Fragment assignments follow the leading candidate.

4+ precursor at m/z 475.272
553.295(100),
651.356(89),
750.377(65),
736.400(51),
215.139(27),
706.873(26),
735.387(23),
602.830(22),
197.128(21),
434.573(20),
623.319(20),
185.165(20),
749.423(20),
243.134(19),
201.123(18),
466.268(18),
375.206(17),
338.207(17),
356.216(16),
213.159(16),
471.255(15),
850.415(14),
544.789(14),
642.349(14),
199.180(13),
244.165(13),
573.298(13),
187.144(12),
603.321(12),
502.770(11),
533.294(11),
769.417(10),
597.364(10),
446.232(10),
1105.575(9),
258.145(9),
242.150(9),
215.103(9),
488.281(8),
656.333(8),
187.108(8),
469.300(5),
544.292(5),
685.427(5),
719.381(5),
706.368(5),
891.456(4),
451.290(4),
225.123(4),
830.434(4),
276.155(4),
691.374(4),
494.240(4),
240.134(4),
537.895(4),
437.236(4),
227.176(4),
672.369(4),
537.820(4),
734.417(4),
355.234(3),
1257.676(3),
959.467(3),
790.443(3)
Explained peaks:
- y(2), 276.155
- y(4), 533.294
- y(7), 891.456
- y(7)^2, 446.232
- y(8)^2, 502.770
- y(9), 1105.575
- y(9)^2, 553.295
- y(10)^2, 602.830
- y(11)^2, 651.356
- y(11)^3, 434.573
- b(2), 243.134
- b(3), 356.216
- b(4), 469.300
- b(5), 597.364
- y(2)-H2O, 258.145
- y(9)-H2O^2, 544.292
- y(9)-NH3^2, 544.789
- y(11)-H2O^2, 642.349
- y(12)-H2O^2, 706.368
- y(12)-NH3^2, 706.873
- b(2)-H2O, 225.123
- b(3)-H2O, 338.207
- b(4)-H2O, 451.290
- a(2), 215.139
- int PV, 197.128
- int LL-CO, 199.180
- int VT, 201.123
- int LL, 227.176
- int LQ, 242.150
- int LLQ, 355.234
Sequences that fit:
* ELLLQPVTISRN[Deamidated]EKEK	0.99
Formula: C83H144N22O28; Calculated monoisotopic mass: 1897.0520 Da; Share of listed intensity explained: 55%; From protein: Actin-related protein 2/3 complex subunit 4 (ARPC4, P59998); Location: 45-60; Organism: Homo sapiens; Stretches of unproven order: E1-L2, S10-N12, E13-K14, E15-K16

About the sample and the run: The sample derives from Homo sapiens. Recorded for this sample: material: exosomes (extracellular vesicles) from AML blasts; clinical group: acute myeloid leukemia; method: LC-MS/MS, Q Exactive. The enzyme used for digestion was trypsin. Fragmentation type: HCD.